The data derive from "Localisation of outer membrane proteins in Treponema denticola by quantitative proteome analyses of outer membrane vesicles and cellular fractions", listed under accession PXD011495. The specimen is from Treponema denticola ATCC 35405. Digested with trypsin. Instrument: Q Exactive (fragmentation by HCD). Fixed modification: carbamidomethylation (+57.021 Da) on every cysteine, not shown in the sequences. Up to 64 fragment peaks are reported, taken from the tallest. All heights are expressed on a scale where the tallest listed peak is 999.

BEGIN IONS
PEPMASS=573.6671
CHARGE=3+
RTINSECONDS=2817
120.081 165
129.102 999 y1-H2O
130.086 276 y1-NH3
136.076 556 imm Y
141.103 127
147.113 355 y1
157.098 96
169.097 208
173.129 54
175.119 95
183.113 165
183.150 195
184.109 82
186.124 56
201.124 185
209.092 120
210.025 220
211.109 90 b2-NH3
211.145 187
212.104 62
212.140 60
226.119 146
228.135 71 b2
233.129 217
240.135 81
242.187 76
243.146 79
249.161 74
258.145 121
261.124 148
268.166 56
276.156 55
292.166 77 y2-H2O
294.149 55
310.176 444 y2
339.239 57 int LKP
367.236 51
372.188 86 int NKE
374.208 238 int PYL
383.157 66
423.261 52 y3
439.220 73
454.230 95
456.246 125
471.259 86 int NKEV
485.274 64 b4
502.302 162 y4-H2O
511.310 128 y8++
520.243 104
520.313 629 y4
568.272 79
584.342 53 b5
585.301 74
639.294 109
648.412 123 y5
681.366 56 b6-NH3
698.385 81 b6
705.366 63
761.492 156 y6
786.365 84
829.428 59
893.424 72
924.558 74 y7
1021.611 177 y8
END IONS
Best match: INKEVNPYLKPIYK [very strong, 99%]
PTMs: none
Formula: C82H131N19O21
Bond coverage: 11 of 13
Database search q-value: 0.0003
Residues the ladder does not order: I1-N2, K3-E4